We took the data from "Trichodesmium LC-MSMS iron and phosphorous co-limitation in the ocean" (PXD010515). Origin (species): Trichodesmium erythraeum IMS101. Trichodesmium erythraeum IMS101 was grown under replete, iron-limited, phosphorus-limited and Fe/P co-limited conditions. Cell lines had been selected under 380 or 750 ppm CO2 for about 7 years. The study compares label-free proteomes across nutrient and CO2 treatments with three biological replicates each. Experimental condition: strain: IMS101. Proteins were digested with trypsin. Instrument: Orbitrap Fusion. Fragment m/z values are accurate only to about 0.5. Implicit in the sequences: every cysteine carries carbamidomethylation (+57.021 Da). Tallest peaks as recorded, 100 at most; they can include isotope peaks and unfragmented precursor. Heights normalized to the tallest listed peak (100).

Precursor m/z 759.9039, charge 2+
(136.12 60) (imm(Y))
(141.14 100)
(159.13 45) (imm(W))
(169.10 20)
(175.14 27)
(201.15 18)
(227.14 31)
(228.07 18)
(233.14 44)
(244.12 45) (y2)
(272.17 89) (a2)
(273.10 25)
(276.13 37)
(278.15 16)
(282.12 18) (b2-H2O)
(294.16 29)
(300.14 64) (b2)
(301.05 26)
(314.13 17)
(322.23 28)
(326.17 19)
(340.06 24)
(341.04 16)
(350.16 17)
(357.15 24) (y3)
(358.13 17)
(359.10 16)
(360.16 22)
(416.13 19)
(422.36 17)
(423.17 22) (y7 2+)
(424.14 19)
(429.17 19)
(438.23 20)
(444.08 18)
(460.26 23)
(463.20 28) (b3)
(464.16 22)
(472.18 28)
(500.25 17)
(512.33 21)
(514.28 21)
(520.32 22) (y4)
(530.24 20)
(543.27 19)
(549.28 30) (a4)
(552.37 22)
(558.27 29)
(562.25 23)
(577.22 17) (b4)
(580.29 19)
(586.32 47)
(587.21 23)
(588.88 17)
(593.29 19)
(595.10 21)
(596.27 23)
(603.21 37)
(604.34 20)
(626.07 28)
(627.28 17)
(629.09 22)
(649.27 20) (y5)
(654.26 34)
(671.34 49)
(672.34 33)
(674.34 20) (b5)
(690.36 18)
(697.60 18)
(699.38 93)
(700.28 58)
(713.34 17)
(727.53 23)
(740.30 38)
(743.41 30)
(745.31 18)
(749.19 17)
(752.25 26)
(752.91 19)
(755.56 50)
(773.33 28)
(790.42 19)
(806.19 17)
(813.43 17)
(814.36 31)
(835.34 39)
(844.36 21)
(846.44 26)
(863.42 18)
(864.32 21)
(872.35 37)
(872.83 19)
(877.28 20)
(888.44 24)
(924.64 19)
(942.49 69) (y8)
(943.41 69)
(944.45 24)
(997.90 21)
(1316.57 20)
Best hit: IWYNPPVEYLPK
How sure: very high
Mods: none
Mass error: +0.9 ppm
Explained intensity: 20%
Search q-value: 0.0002
Protein match: Peptidase M14, carboxypeptidase A (Tery_2921, Q110I7)
Protein's organism: Trichodesmium erythraeum
Neutral mass: 1517.793 Da
Order taken from the database: I1-W2, P6-V7, P11-K12